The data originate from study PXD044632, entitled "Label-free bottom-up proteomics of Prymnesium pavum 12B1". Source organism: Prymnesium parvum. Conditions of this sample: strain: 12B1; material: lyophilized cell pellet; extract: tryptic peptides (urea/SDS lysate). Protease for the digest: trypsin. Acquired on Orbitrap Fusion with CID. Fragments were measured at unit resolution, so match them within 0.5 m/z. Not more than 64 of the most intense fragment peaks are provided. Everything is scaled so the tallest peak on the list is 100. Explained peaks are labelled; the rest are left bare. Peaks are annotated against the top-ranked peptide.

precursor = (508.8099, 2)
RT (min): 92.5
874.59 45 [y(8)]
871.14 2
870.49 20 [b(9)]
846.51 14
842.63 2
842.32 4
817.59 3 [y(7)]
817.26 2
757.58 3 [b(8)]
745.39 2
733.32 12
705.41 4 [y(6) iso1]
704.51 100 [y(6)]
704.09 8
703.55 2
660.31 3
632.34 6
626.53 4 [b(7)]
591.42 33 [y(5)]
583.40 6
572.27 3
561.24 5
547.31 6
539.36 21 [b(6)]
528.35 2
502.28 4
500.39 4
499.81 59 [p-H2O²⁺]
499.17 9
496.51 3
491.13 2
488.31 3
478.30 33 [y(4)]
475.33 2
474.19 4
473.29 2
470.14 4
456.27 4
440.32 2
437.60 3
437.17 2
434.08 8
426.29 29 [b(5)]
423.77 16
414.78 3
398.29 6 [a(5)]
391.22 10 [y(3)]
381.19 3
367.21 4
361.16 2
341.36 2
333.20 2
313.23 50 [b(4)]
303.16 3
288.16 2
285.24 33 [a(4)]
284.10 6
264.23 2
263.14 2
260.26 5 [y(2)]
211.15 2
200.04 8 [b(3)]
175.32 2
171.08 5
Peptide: AAGIILSMIK
ID confidence: 0.99
Calculated monoisotopic mass: 1015.6100 Da
Intensity explained: 71%
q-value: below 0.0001
Protein's organism: Prymnesium parvum
Residues whose order the peaks leave open: none